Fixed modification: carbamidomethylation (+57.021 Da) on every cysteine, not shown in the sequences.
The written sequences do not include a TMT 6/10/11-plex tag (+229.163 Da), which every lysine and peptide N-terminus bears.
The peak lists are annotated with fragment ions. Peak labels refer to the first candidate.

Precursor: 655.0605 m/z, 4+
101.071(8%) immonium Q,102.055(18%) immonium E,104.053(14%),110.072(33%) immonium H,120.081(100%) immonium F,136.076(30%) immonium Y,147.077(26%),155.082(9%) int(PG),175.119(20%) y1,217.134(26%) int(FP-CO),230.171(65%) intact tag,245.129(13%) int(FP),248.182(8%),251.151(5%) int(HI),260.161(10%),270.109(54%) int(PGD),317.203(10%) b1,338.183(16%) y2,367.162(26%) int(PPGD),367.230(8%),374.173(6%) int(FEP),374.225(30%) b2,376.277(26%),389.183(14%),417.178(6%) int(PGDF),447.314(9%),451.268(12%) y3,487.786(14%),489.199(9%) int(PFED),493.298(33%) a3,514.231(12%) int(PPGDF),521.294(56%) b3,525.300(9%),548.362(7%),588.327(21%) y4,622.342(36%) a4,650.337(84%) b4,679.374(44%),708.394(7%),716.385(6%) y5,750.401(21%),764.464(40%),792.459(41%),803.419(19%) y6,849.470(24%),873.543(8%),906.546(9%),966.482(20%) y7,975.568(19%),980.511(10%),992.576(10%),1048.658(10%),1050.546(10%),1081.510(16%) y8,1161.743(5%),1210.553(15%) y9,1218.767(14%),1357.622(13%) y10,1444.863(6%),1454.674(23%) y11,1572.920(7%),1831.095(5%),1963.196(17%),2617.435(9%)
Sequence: SGFEPPGDFPFEDYSQHIYR
Posterior probability: 99%
Lower-ranked matches: none
Molecular formula: C119[13C]4H166N27[15N]O36
Theoretical neutral mass: 2616.2124 Da
Matched intensity: 65%
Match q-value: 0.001
Protein: Formin-binding protein 1-like (FNBP1L, Q5T0N5)
Position in protein: 273-292
Precursor neutral mass: 2616.213 Da
Order not fixed by the main ion series: P5-F9

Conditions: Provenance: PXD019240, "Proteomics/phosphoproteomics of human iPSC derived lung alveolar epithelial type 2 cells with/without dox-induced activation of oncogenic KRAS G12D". Organism(s): Homo sapiens. The proteins underwent trypsin digestion. The spectra were recorded on Q Exactive HF-X. The software merged each recognised isotope cluster into one peak at charge 1.